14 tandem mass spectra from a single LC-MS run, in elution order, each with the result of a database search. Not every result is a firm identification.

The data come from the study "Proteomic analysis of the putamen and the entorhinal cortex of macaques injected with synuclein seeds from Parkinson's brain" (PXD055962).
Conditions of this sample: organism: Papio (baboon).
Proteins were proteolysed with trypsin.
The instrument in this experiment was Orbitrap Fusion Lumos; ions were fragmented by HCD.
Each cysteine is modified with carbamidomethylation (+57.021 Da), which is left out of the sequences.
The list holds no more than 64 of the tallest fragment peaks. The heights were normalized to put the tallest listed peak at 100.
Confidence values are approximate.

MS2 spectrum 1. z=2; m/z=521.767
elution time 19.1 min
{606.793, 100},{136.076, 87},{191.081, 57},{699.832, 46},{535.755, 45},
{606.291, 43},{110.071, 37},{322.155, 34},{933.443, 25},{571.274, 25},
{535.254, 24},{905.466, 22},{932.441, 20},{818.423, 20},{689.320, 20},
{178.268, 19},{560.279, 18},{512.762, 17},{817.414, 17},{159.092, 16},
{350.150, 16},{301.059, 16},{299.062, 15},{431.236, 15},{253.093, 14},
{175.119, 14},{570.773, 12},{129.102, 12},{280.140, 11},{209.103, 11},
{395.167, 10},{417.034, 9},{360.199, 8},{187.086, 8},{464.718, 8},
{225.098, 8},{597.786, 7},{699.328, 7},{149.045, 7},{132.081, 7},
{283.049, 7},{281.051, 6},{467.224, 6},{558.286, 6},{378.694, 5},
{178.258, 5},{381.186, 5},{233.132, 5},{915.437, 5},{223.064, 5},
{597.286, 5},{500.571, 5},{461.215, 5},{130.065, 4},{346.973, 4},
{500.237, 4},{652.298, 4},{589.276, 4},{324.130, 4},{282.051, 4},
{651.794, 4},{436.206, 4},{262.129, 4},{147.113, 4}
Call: HSQTDLVSR
Estimated confidence: fairly confident, 90%
Annotation: Imm-H 110.071; y8 905.466; y7 818.423; prec-H2O++ 512.762; y1 175.119; b2 225.098
Likely interfering peptide: YWAAHDKEEAANR/3 at m/z 520.91, with b2 350.150; y3 360.199; y4 431.236; y5 560.279; y6 689.320; y7 817.414; y8 932.441

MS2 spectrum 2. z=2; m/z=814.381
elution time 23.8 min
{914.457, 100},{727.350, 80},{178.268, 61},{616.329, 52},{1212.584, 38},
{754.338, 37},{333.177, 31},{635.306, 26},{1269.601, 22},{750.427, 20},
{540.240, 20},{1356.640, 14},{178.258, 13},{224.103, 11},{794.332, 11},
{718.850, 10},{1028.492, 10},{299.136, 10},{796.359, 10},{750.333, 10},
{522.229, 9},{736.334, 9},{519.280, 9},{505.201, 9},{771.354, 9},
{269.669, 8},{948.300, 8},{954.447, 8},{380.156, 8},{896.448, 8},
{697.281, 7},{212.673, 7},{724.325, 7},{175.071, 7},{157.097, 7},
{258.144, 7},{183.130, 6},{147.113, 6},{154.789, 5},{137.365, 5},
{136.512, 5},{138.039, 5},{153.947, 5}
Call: SSPSGPSNPSNPSVGEK
Estimated confidence: confident, 99%
Annotation: y9 914.457; y15++ 727.350; y6 616.329; y12 1212.584; y3 333.177; y13++ 635.306; y13 1269.601; int(PSGPSN) 540.240; y14 1356.640; b9-NH3 794.332; y10 1028.492; int(PSN) 299.136; y5 519.280; y9-H2O 896.448; b8-NH3 697.281; b2 175.071; int(VG) 157.097; y2-H2O 258.144; y1 147.113

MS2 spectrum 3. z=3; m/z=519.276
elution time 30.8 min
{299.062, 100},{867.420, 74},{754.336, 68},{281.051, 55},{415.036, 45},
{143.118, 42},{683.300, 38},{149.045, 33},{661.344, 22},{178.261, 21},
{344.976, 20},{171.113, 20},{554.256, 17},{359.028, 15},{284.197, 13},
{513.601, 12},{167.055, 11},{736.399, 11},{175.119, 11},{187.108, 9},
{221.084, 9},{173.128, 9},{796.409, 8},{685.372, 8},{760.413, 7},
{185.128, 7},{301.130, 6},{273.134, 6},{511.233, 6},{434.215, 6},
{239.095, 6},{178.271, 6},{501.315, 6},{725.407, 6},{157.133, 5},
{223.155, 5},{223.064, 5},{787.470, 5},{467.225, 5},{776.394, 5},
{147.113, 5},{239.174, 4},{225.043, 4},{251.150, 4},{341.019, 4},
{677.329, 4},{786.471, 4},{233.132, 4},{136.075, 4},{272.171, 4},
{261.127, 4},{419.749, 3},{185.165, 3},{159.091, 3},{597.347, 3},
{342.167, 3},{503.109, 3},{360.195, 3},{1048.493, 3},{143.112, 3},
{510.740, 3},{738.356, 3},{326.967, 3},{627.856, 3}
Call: WDRPQIVCTKPR
Estimated confidence: fairly confident, 90%
Annotation: y5 661.344; prec-NH3+++ 513.601; y1 175.119; b6 796.409; y11++ 685.372; y6 760.413; y4 501.315; y2 272.171; Imm-W 159.091; b5++ 342.167; y10++ 627.856

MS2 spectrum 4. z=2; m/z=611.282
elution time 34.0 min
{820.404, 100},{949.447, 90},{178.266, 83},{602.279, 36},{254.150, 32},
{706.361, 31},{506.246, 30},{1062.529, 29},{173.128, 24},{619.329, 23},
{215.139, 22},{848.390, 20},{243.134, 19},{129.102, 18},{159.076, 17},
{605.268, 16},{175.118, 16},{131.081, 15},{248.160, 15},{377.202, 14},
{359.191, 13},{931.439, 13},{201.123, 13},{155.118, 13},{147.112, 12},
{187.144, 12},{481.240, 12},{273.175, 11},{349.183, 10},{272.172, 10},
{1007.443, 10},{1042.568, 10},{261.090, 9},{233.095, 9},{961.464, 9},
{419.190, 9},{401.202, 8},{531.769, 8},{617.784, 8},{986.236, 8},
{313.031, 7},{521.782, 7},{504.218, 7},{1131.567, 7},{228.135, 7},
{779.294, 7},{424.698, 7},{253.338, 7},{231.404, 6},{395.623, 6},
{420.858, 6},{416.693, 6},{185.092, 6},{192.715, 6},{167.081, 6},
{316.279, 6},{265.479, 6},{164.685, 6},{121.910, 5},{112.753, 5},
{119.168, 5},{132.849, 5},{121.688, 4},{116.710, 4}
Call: EMIDKWEDR
Estimated confidence: fairly confident, 90%
Annotation: prec-H2O++ 602.279; y6 848.390; y4 605.268; y1 175.118; y7++ 481.240; b2 261.090; a2 233.095; y7 961.464; y3 419.190; y6++ 424.698

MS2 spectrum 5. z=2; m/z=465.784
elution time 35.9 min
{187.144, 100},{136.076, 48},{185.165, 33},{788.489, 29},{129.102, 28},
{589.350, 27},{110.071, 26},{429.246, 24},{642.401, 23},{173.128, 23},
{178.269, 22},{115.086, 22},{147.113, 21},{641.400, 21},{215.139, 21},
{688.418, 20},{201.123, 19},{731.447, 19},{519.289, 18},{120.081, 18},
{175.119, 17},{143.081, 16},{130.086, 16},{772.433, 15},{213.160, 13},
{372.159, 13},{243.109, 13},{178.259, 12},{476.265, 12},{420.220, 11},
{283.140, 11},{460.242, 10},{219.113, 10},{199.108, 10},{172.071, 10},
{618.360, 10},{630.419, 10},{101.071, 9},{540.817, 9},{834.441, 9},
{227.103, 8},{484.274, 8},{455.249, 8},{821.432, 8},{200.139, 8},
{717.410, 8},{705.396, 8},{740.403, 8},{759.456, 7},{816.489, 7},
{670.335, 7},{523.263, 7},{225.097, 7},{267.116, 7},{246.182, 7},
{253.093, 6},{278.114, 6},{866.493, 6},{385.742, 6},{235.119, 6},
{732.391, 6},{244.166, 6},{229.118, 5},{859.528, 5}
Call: AAGTSGLILK
Estimated confidence: fairly confident, 90%
Annotation: y8 788.489; y1-H2O 129.102; a2 115.086; y1 147.113; b2 143.081; y1-NH3 130.086; b4-H2O 283.140; y6 630.419; y8-H2O++ 385.742; y9 859.528

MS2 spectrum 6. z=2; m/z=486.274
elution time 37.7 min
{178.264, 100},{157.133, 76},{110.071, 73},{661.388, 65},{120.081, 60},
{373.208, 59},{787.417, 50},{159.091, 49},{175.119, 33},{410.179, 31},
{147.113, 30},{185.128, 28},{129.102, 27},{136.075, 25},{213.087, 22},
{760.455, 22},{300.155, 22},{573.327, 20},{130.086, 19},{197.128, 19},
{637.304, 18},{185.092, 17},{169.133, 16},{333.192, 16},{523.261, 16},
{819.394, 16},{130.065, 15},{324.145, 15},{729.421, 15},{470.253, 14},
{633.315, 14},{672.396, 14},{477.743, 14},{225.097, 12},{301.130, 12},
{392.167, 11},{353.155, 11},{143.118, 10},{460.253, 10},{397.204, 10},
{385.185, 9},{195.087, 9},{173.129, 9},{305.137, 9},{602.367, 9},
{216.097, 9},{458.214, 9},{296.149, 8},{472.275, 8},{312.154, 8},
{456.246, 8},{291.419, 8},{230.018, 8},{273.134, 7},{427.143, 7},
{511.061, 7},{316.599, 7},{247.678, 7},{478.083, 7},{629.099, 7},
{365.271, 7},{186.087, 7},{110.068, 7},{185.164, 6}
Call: ALDVTVPEK
Estimated confidence: confident, 99%
Annotation: a2 157.133; y3 373.208; y7 787.417; y1 147.113; b2 185.128; y1-H2O 129.102; b3 300.155; y5 573.327; y1-NH3 130.086; y6 672.396; y4 472.275
Likely interfering peptide: HSQGINWYHWK/3 at m/z 485.90, with b2 225.097; y2 333.192; b3 353.155; b4 410.179; y3 470.253; b5 523.261; y4 633.315; b6 637.304; y5 819.394

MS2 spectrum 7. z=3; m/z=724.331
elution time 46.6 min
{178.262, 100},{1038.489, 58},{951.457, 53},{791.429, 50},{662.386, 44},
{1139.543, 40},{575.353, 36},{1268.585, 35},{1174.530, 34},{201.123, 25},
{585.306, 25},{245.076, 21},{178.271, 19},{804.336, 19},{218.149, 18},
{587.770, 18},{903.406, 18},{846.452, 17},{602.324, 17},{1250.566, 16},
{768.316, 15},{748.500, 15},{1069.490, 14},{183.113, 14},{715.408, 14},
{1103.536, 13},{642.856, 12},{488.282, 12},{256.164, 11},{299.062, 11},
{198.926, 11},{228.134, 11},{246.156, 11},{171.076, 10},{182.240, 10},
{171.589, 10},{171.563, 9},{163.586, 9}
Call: ATGEESTQVETSCESPFLAK
Estimated confidence: fairly confident, 90%
Annotation: y9 1038.489; y8 951.457; y7 791.429; y6 662.386; y10 1139.543; y5 575.353; y11 1268.585; y2-NH3 201.123; b8 804.336; y2 218.149; b9 903.406; y11-H2O 1250.566; int(QV) 228.134

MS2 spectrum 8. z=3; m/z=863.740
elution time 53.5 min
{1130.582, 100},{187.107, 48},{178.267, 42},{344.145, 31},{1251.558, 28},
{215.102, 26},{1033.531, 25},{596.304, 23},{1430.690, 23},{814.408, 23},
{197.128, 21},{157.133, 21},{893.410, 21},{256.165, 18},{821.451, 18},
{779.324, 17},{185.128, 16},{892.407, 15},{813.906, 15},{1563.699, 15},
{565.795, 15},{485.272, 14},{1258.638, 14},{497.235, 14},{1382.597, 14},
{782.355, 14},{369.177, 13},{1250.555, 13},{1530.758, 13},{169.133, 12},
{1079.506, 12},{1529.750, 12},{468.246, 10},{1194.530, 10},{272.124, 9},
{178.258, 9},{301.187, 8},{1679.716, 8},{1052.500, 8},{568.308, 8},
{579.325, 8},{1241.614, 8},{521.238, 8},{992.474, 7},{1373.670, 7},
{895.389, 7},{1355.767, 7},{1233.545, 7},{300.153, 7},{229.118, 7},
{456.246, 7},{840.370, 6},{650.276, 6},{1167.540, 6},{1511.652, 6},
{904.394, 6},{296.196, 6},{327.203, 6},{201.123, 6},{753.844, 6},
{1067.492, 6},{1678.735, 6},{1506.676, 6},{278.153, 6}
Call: ALAAEVEVQDGPNENGEMFMRPGK
Estimated confidence: fairly confident, 90%
Annotation: y2-NH3 187.107; a2 157.133; b3 256.165; b2 185.128; y14 1563.699; y14++ 782.355; y22-NH3++ 1194.530; int(AAE) 272.124; y3 301.187; y9 1052.500; y16-NH3++ 895.389; int(AEV) 300.153; b5 456.246; y21++ 1167.540; b4 327.203; y13++ 753.844; y19++ 1067.492; y15 1678.735; y13 1506.676
Likely interfering peptide: VPVGDQPPDIEYQIR/2 at m/z 863.44, with b2 197.128; b3 296.196; b5 468.246; y4 579.325; b6 596.304; y6 821.451; y8 1033.531; y9 1130.582; y10 1258.638; y11 1373.670; y12 1430.690; y13 1529.750

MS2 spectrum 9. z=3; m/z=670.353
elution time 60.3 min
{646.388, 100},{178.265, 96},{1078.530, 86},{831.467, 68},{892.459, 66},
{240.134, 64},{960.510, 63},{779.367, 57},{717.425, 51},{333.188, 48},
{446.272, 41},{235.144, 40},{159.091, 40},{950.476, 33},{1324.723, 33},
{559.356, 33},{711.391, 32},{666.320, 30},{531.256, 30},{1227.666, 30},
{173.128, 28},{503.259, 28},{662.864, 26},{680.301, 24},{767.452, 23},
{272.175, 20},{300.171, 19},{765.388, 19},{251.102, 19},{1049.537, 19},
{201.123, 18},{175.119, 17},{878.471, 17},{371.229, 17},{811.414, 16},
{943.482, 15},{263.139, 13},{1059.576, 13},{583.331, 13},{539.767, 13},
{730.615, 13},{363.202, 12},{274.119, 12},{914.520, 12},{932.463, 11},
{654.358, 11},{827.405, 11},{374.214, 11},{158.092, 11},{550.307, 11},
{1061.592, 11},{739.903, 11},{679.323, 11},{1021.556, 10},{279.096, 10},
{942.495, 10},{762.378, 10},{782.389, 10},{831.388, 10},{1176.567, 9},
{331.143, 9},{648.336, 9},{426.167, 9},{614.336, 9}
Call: GTVLCGPPPAVENASLIGTR
Estimated confidence: confident, 99%
Annotation: y6 646.388; y8 831.467; b3-H2O 240.134; y9 960.510; y7 717.425; y3 333.188; y4 446.272; b10 950.476; y13 1324.723; y5 559.356; y14++ 711.391; b5 531.256; y12 1227.666; int(TV-CO) 173.128; y13++ 662.864; b11 1049.537; int(TV) 201.123; y1 175.119; b4 371.229; y9-NH3 943.482; y10 1059.576; int(PPPA) 363.202; int(LC) 274.119; b10-H2O 932.463; y1-NH3 158.092; y15++ 739.903; a11 1021.556; y9-H2O 942.495; b8 782.389; int(LCG) 331.143; y12++ 614.336

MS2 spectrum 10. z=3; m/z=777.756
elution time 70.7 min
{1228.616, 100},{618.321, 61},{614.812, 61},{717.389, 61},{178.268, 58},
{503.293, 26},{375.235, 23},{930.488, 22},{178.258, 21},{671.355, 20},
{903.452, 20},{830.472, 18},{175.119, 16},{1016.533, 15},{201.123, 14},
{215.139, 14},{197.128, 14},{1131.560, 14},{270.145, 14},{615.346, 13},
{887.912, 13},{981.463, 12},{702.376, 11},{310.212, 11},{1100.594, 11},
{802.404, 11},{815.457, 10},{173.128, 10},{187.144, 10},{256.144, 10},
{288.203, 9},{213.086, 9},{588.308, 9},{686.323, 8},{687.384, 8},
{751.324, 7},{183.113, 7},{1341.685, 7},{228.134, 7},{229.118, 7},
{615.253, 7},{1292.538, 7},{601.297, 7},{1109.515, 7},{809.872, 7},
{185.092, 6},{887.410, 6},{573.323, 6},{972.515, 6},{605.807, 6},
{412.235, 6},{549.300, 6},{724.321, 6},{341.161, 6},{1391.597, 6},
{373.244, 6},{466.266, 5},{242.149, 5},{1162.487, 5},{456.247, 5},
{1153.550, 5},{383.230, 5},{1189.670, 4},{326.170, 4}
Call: EVLPEHVSVLQGIDLSPEITR
Estimated confidence: fairly confident, 90%
Annotation: y8 930.488; y1 175.119; a2 201.123; y5 615.346; y6 702.376; y10 1100.594; y7 815.457; b2 229.118; b9-H2O 972.515
Likely interfering peptide: ITIPDLTDVNAIDR/2 at m/z 778.42, with b2 215.139; y5 588.308; y7 802.404; y8 903.452; y9 1016.533; y10 1131.560; y11 1228.616

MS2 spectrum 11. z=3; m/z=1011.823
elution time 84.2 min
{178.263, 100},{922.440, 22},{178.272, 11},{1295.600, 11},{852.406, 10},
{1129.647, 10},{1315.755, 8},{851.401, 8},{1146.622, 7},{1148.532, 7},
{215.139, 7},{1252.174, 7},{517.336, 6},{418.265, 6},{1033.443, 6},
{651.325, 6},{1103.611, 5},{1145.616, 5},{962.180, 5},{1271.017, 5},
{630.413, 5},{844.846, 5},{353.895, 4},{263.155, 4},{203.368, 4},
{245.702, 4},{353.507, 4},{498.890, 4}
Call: [Gln->pyro-Glu]-QFAAIHAEAPEFM[Oxidation]EM[Oxidation]SVEQEILVTGIK
Estimated confidence: fairly confident, 90%
Annotation: b9 922.440; b12 1295.600; y10 1129.647; y12 1315.755; b8 851.401; b11 1148.532; y5 517.336; y4 418.265; b6 651.325; y6 630.413

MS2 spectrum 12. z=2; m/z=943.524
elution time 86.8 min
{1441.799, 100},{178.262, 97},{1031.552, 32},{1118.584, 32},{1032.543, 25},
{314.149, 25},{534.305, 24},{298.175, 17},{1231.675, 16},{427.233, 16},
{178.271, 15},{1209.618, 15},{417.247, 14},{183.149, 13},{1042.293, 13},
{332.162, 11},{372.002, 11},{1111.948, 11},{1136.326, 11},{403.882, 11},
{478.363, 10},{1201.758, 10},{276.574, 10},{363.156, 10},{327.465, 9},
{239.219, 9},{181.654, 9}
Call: FPSLPILSPALTDVPYR
Estimated confidence: fairly confident, 90%
Annotation: y13 1441.799; y9 1031.552; y10 1118.584; b3-H2O 314.149; y4 534.305; int(PSL) 298.175; y11 1231.675; b4-H2O 427.233; b3 332.162

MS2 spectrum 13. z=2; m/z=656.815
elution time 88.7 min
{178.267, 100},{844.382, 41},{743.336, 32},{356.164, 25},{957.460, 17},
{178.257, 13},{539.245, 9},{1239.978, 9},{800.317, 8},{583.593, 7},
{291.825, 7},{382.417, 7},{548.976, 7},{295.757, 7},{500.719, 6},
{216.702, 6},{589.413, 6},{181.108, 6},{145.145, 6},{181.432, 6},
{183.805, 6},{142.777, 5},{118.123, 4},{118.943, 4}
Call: LEGNRGSSSSYR
Estimated confidence: tentative, 60%
Annotation: y7 743.336

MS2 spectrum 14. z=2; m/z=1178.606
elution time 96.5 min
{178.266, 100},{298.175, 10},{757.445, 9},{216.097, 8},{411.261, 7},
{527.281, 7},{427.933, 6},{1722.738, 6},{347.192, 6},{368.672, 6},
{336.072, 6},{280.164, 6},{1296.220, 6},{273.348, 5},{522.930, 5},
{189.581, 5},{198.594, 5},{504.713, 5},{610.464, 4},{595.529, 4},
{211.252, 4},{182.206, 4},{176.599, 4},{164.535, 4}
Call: ALNVEPDGTGLTCSLAPSIISQL
Estimated confidence: tentative, 60%
Annotation: y7 757.445; b5 527.281; y3 347.192